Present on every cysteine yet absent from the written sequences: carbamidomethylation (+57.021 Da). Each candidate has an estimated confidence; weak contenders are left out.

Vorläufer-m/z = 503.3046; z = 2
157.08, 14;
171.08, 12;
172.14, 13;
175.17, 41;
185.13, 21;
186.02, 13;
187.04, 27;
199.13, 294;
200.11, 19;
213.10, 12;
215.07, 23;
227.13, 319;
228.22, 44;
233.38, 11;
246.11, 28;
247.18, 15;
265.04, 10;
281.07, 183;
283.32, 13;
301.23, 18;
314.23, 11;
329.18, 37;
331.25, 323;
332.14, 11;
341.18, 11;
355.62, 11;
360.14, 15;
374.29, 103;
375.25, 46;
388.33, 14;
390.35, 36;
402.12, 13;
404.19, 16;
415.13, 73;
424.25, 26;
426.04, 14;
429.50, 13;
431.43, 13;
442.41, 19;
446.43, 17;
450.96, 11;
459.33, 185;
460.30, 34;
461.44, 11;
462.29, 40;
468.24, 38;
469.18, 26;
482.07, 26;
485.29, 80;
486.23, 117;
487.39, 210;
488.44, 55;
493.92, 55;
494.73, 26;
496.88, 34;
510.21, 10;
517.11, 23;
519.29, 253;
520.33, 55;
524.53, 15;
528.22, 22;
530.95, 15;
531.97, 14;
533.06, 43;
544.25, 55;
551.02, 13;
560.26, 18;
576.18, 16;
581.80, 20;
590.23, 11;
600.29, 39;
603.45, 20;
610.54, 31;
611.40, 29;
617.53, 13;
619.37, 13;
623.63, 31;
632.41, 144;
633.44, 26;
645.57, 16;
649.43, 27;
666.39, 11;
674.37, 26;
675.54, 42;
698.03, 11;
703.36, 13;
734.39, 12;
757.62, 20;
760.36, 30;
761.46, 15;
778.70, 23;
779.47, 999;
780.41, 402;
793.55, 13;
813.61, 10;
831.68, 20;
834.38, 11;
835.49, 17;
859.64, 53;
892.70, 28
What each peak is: 375.25 is y_3 +EVK; 462.29 is y_4 +S; 519.29 is y_5 +G; 632.41 is y_6 +L; 779.47 is y_7 +F; 227.13 is b_2 +II; 374.29 is b_3 +F; 487.39 is b_4 +L; 859.64 is b_8; 199.13 is a_2; 459.33 is a_4; 603.45 is a_6; 488.44 is b_4 iso1; 520.33 is y_5 iso1; 633.44 is y_6 iso1; 780.41 is y_7 iso1
Hits: {"IIFLGSEVK": 0.99}
Modified residues: none
Calculated mass: 1004.5906 Da
Error: +4.0 ppm
Backbone bonds with an ion: 6 of 8
Observed mass: 1004.595 Da

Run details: Species of origin: Cutibacterium granulosum DSM 20700. The peptides result from digestion with trypsin. The instrument was Orbitrap Fusion Lumos, and the fragmentation method was CID. MS2 resolution: low (0.5 m/z tolerance).